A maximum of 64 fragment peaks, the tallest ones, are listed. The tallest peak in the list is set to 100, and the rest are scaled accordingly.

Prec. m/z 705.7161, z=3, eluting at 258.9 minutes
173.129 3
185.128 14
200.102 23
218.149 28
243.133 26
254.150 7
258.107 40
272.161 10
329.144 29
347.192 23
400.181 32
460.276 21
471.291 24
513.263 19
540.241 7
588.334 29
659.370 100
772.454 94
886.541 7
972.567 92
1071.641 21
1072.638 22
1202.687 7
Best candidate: GAEAALSALEMVSLLAQLEAK [99%]
Modifications: none
Elemental formula: C92H159N23O31S
Calculated mass: 2114.1293 Da
Precursor error: -1.3 ppm
Bond coverage: 13 of 20
Source protein: 6,7-dimethyl-8-ribityllumazine synthase (ribH, Q88QH6)
Residues: 138-158
Residues whose order the peaks leave open: G1-E3, S7-E10, S13-L14, A20-K21
Annotation:
* 185.13 = int(AL)
* 200.10 = int(AQ)
* 218.15 = y_2
* 243.13 = int(LE)
* 254.15 = int(ALS-H2O)
* 258.11 = b_3
* 272.16 = int(ALS)
* 329.14 = b_4
* 347.19 = y_3
* 400.18 = b_5
* 460.28 = y_4
* 513.26 = b_6
* 588.33 = y_5
* 659.37 = y_6
* 772.45 = y_7
* 972.57 = y_9
* 1071.64 = y_10
* 1072.64 = y_10 M+1
* 1202.69 = y_11

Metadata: The origin of the sample is Pseudomonas putida KT2440. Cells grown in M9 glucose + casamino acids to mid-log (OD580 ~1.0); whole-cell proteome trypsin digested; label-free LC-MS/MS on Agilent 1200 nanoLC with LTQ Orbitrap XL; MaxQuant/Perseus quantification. Recorded for this sample: strain: PaW85 (KT2440 isogenic); material: whole cells; genotype: truA deletion; medium: M9 glucose + casamino acids; time: mid-log phase. Enzyme used for proteolysis: trypsin. Tandem mass spectra were obtained on LTQ Orbitrap XL.